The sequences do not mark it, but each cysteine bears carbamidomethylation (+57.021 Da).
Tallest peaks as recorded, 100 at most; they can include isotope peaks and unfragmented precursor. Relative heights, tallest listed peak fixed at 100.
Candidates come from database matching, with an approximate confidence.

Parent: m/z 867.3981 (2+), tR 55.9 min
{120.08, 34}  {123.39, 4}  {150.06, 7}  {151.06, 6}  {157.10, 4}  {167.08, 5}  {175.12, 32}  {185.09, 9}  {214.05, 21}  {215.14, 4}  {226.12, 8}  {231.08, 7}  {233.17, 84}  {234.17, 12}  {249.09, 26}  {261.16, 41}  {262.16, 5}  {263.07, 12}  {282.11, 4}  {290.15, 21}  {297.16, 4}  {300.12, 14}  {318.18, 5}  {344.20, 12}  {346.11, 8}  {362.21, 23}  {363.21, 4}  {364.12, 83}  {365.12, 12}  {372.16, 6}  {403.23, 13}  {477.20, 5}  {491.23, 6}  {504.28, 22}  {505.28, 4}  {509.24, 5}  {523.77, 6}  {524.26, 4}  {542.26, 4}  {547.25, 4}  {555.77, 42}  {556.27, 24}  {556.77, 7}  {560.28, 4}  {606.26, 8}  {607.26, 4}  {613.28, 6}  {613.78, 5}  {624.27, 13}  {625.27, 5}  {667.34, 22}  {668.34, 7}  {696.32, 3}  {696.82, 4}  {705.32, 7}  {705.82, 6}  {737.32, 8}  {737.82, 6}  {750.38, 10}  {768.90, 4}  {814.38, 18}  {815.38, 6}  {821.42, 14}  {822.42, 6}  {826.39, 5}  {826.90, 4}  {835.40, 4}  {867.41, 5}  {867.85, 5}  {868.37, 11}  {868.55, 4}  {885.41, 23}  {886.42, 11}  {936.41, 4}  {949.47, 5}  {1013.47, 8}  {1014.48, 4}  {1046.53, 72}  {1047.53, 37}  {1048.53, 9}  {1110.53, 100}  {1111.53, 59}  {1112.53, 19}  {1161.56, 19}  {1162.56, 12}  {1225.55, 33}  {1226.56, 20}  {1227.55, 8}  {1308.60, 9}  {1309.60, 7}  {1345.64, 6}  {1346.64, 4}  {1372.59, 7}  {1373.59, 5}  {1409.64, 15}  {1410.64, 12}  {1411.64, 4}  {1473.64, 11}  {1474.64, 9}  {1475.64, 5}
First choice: FITM(ox)DPQAM(ox)YTIDR
Conf.: almost certain
Next best: none
Elemental formula: C75H116N18O25S2; Monoisotopic mass: 1732.7800 Da; Precursor mass error: +0.9 ppm; Bond coverage: 12 of 13; Protein: Photosystem II 12 kDa extrinsic protein (PSB, D7G9E0); Neutral mass: 1732.782 Da; Order taken from the database: F1-I2
Peaks accounted for:
120.08 immonium F
175.12 y_1
215.14 IT internal
226.12 PQ internal
231.08 TM(ox)-H2O internal
233.17 a_2
234.17 a_2 13C
249.09 TM(ox) internal
261.16 b_2
262.16 b_2 13C
263.07 M(ox)D internal
290.15 y_2
297.16 PQA internal
344.20 b_3-H2O
346.11 TM(ox)D-H2O internal
362.21 b_3
363.21 b_3 13C
364.12 TM(ox)D internal
365.12 TM(ox)D internal 13C
403.23 y_3
477.20 ITM(ox)D internal
491.23 b_4-H2O
504.28 y_4
505.28 y_4 13C
509.24 b_4
523.77 y_9-CH4SO²⁺
524.26 y_9-CH4SO²⁺ 13C
547.25 y_9-NH3²⁺
555.77 y_9²⁺
556.27 y_9²⁺ 13C
556.77 y_9²⁺ 13C2
560.28 b_5-CH4SO
606.26 b_5-H2O
607.26 PQAM(ox)Y internal
613.28 y_10²⁺
613.78 y_10²⁺ 13C
624.27 b_5
625.27 b_5 13C
667.34 y_5
668.34 y_5 13C
705.32 y_12-CH4SO²⁺
705.82 y_12-CH4SO²⁺ 13C
737.32 y_12²⁺
737.82 y_12²⁺ 13C
750.38 y_6-CH4SO
814.38 y_6
815.38 y_6 13C
821.42 y_7-CH4SO
822.42 y_7-CH4SO 13C
835.40 precursor-CH4SO²⁺
885.41 y_7
886.42 y_7 13C
949.47 y_8-CH4SO
1013.47 y_8
1014.48 y_8 13C
1046.53 y_9-CH4SO
1047.53 y_9-CH4SO 13C
1048.53 y_9-CH4SO 13C2
1110.53 y_9
1111.53 y_9 13C
1112.53 y_9 13C2
1161.56 y_10-CH4SO
1162.56 y_10-CH4SO 13C
1225.55 y_10
1226.56 y_10 13C
1227.55 y_10 13C2
1308.60 y_11-CH4SO
1309.60 y_11-CH4SO 13C
1372.59 y_11
1373.59 y_11 13C
1409.64 y_12-CH4SO
1410.64 y_12-CH4SO 13C
1411.64 y_12-CH4SO 13C2
1473.64 y_12
1474.64 y_12 13C
1475.64 y_12 13C2

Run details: This sample is of Ectocarpus siliculosus origin. Recorded for this sample: strain: Ec32; material: histones from isolated nuclei; extract: acid-extracted histones, SDS-PAGE gel band, protease digest. Digest: trypsin. Fragmentation by HCD; spectra measured on Q Exactive HF-X.